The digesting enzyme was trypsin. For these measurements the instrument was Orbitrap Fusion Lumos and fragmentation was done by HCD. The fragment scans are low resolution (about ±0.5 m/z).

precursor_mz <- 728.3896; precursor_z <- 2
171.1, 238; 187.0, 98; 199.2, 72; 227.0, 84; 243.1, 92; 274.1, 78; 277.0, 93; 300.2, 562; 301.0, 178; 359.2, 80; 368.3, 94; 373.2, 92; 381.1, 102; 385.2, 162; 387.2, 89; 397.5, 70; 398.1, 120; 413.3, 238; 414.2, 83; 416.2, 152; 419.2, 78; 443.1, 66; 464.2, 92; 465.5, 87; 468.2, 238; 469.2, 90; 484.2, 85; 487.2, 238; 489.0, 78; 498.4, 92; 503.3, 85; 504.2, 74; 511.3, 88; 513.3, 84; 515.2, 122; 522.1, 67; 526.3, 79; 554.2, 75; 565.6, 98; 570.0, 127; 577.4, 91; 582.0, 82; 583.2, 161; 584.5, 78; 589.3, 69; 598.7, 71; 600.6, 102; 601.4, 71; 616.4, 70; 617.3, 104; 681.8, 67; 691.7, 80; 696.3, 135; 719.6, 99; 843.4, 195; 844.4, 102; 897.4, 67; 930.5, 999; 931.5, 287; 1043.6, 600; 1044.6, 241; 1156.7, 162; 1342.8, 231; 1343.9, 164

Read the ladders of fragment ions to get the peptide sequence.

Converting the precursor at m/z 728.3896 (2+) to neutral mass gives 1454.765 Da.

Starting from water plus a proton (19.018), the y series reads from the C-terminus:
y 468.2: +449.2 = a gap, left open
y 583.2: +115.0 = D
y 696.3: +113.1 = L/I
y 843.4: +147.1 = F
y 930.5: +87.1 = S
y 1043.6: +113.1 = L/I
y 1156.7: +113.1 = L/I
y 1342.8: +186.1 = a gap consistent with W, or A + D, or E + G, or S + V
Last y -> MH+ (whole peptide): 113.0 = L/I

b ladder as read from the N-terminus, with a proton (1.007) as the base:
b2 171.1: +170.1 = a gap consistent with A + V, or G + L/I
b3 300.2: +129.1 = E
b4 413.3: +113.1 = L/I
b5 526.3: +113.0 = L/I

Given the precursor mass, the b ion at 171.1 and the y ion at 1342.8 break bonds that are 57.1 apart: G

Combined: LGELLSFLD[449.2]. These steps give only the mass of each gap. L = Leu or Ile.

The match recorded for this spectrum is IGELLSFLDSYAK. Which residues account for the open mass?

449.2 Da is SYAK, whose residues add up to 449.227.
The peptide's calculated mass is 1454.766 Da.

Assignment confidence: 99%
Fragment assignments:
171.1 b2
300.2 b3
385.2 a4
413.3 b4
414.2 b4 iso1
468.2 y4
469.2 y4 iso1
498.4 a5
526.3 b5
583.2 y5
696.3 y6
719.6 p-H2O^2+
843.4 y7
844.4 y7 iso1
930.5 y8
931.5 y8 iso1
1043.6 y9
1044.6 y9 iso1
1156.7 y10
1342.8 y12
1343.9 y12 iso1